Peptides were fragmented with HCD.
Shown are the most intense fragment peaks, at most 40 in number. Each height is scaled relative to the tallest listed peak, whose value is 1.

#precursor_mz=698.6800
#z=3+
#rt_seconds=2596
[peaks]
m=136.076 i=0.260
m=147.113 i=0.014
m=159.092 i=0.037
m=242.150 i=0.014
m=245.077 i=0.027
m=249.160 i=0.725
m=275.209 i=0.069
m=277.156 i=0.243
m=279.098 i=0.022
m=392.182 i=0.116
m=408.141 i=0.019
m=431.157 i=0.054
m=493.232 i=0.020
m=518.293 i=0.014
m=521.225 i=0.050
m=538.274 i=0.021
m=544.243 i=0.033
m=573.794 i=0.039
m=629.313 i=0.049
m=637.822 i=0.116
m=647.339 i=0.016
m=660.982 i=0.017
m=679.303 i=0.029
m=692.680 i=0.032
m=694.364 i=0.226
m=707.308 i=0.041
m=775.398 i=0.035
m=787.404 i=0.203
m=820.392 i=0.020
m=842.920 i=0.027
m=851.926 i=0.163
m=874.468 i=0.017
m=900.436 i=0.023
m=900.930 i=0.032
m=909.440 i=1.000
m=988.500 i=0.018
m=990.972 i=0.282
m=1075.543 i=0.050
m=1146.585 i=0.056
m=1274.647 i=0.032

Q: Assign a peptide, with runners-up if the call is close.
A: LYDEWIQASNVQEQDKK
Assignment confidence: firm, 99%
Other contenders: none in contention

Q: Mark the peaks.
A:
136.08 immonium Y
147.11 y1
159.09 immonium W
242.15 internal IQ
245.08 internal DE
249.16 a2
275.21 y2
277.16 b2
279.10 internal YD
392.18 b3
408.14 internal YDE
431.16 internal DEW
493.23 a4
518.29 y4
521.23 b4
538.27 y9 2+
544.24 internal DEWI
573.79 y10 2+
637.82 y11 2+
647.34 y5
660.98 y16 3+
692.68 precursor-H2O 3+
694.36 y12 2+
707.31 b5
775.40 y6
787.40 y13 2+
820.39 b6
842.92 y14-H2O 2+
851.93 y14 2+
874.47 y7
900.44 y15-H2O 2+
900.93 y15-NH3 2+
909.44 y15 2+
988.50 y8
990.97 y16 2+
1075.54 y9
1146.59 y10
1274.65 y11